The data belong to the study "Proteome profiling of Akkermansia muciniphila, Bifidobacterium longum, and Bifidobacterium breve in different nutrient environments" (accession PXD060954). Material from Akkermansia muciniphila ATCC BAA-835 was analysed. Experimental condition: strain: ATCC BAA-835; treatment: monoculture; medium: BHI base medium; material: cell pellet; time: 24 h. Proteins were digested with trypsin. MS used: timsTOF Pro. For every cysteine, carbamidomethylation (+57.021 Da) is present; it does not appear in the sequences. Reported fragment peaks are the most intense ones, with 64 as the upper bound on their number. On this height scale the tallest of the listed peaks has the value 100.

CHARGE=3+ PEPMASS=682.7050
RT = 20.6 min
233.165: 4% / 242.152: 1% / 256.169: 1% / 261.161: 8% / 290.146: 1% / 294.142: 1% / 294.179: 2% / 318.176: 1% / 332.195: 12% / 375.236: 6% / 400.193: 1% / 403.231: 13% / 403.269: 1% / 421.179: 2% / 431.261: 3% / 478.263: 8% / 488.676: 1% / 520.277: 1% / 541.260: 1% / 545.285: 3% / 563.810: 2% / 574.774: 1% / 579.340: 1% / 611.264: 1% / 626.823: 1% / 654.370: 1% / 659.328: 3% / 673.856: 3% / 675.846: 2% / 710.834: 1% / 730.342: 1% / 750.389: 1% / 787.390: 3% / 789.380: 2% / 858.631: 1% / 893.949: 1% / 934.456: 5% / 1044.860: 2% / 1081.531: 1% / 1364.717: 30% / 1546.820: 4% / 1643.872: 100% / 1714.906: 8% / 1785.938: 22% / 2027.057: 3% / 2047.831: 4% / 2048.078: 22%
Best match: FIAAPPVPEPALLHDPAYK
Estimated confidence: high
PTMs: none
Chemical formula: C99H148N22O25
Matched intensity: 64%
From protein: non-specific serine/threonine protein kinase (Amuc_0080, B2ULD6)
Protein positions: 618-636
Order taken from the database: F1-I2, P6-V7, P8-L13, H14-D15, P16-K19
Explained peaks: 233.165 -> a_2, 261.161 -> b_2, 294.179 -> internal-PPV, 332.195 -> b_3, 375.236 -> a_4, 403.231 -> b_4, 421.179 -> internal-HDPA, 478.263 -> y_4, 520.277 -> internal-PPVPE, 675.846 -> y_12^2+, 730.342 -> y_6, 1546.820 -> y_14, 1643.872 -> y_15, 1714.906 -> y_16, 1785.938 -> y_17
Another precursor seems to contribute: IGLFFQNPEATK (2+, m/z 682.86): 431.261 -> b_4, 659.328 -> y_6, 787.390 -> y_7, 934.456 -> y_8, 1081.531 -> y_9